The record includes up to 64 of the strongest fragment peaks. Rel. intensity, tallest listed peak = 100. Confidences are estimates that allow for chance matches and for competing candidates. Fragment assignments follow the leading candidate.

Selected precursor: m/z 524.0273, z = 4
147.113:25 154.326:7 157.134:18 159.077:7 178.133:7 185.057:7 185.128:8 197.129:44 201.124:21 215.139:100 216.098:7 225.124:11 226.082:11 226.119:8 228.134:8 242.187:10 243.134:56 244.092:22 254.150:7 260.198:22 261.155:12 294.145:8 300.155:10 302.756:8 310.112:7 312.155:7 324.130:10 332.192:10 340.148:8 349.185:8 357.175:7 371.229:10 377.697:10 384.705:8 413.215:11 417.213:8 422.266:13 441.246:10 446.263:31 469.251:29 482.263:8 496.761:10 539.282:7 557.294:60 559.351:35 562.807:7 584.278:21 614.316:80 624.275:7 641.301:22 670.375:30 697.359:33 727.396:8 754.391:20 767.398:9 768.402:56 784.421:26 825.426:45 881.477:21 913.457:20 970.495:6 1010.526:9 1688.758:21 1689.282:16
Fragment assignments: no assignments
What it could be: unassigned

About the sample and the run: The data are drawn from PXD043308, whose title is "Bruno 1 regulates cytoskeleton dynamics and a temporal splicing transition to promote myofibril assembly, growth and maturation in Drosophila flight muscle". In terms of species, the sample is from Drosophila melanogaster. The peptides result from digestion with trypsin. Fragmentation was carried out by HCD, with Q Exactive HF as the instrument.